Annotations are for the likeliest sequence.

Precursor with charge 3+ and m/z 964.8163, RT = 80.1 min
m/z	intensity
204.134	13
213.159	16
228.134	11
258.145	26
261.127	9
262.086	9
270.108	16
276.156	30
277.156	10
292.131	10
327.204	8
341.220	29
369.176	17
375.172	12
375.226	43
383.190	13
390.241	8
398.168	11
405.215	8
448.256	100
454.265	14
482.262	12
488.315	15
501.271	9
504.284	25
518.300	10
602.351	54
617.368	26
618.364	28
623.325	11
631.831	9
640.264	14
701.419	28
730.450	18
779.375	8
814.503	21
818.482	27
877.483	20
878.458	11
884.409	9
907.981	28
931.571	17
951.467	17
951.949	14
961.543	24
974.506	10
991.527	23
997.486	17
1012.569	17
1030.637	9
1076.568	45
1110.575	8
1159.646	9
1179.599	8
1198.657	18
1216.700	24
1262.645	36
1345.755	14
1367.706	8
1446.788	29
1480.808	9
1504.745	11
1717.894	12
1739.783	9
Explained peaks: 276.156 y2 +EK, 375.226 y3 +V, 488.315 y4 +I, 602.351 y5 +N, 701.419 y6 +V, 814.503 y7 +L, 961.543 y8 +M(+15.99), 1076.568 y9 +D, 1262.645 y10 +W, 631.831 y10 2+, 1504.745 y13 +GGQ, 951.467 y17 2+, 213.159 b2 +LV, 341.220 b3 +Q, 504.284 b4 +Y, 617.368 b5 +L, 730.450 b6 +L, 877.483 b7 +M(+15.99), 991.527 b8 +N, 258.145 y2-H2O, 1012.569 y9-CH4SO, 1198.657 y10-CH4SO, 623.325 y10-NH3 2+, 974.506 b8-NH3, 228.134 internal VQ, 261.127 internal LM(+15.99), 262.086 internal M(+15.99)N, 277.156 internal YL, 292.131 internal QY, 327.204 internal LVN, 375.172 internal LM(+15.99)N, 390.241 internal YLL, 398.168 internal PAND, 405.215 internal QYL, 518.300 internal QYLL
Peptide matches:
* LVQYLLM(+15.99)NPANDGGQWDM(+15.99)LVNIVEK (99%)
Formula: C128H202N32O40S2; Explained intensity: 57%; Backbone bonds with an ion: 17 of 24; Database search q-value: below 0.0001; From protein: Bleomycin hydrolase (BLMH, A0AAA9S1Z8); Position in protein: 145-169; Observed mass: 2891.427 Da; Order not shown by the fragments: L1-V2, P9-D12, G13-Q15, E24-K25
Looks chimeric with: LPGDVTEGEVISLGLPFGK (2+), giving 204.134 y2, 448.256 y4, 482.262 b5, 618.364 y6, 818.482 y8, 997.486 b10, 1030.637 y10, 1110.575 b11, 1216.700 y12, 1367.706 b14, 1446.788 y14, 1717.894 y17

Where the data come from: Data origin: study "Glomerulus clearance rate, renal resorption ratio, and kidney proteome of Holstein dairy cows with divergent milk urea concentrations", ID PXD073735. This one is from Bos taurus. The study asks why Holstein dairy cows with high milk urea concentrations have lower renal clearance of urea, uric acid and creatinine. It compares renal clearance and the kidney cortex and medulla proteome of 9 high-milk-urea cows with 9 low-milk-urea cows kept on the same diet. Experimental condition: strain: German Holstein; material: kidney cortex and medulla; medium: total mixed ration, 15% crude protein. Digestion was done with trypsin. Spectra were acquired on Q Exactive HF.